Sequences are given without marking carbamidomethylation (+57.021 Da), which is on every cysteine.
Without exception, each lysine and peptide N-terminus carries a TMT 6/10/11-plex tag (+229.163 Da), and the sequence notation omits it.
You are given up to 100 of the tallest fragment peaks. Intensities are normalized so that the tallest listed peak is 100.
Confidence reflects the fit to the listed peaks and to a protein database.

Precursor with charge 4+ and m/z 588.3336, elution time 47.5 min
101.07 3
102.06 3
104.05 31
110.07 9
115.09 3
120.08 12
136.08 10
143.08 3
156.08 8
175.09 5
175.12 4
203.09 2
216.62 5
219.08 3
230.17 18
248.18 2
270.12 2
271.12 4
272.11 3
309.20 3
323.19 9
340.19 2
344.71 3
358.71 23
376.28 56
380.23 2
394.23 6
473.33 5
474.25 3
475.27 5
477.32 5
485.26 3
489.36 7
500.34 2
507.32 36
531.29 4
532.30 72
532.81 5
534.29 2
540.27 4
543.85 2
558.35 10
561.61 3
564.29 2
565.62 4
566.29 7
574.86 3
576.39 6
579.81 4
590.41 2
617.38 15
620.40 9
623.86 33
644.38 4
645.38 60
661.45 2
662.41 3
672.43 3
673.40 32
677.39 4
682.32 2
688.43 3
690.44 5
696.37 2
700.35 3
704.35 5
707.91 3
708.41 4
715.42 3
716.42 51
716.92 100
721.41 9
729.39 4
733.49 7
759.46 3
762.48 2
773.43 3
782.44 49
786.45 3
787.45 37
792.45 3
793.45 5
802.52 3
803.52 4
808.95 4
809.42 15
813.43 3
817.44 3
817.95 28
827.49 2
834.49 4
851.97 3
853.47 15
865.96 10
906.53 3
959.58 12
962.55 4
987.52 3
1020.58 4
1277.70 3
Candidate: SGTGIAAMSVMRPELIMK
Certainty: very strong
Next best: none
Molecular formula: C96[13C]8H182N24[15N]2O28S3
Precursor error: +2.8 ppm
Share of listed intensity explained: 73%
Protein match: V-type proton ATPase 16 kDa proteolipid subunit c (Atp6v0c, P63081)
Location: 37-54
Organism: Rattus norvegicus
Identified fragments:
716.92  y10(2+)
532.30  b4
645.38  b5
376.28  y1
716.42  b6
782.44  y11(2+)
787.45  b7
507.32  y2
623.86  y8(2+)
673.40  y9(2+)
104.05  imm. M
817.95  y12(2+)
230.17  cleaved tag
617.38  a5
809.42  b14(2+)
853.47  y13(2+)
959.58  y6
865.96  b15(2+)
558.35  y7(2+)
620.40  y3
733.49  y4
475.27  b3
175.09  internal-AM-CO
808.95  y12-H2O(2+)
708.41  y10-NH3(2+)
987.52  b9-H2O
143.08  internal-AA
773.43  y11-H2O(2+)
474.25  internal-SVMR
115.09  internal-AA-CO
219.08  internal-MS
102.06  imm. E
707.91  y10-H2O(2+)
759.46  a7
203.09  internal-AM
696.37  b12(2+)
340.19  internal-PEL

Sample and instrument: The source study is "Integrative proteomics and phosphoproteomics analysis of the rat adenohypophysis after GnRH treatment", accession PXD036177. Sample origin: Rattus norvegicus. The peptides come from proteins digested with trypsin. The fragmentation method was HCD, and the measurements were made on Q Exactive HF.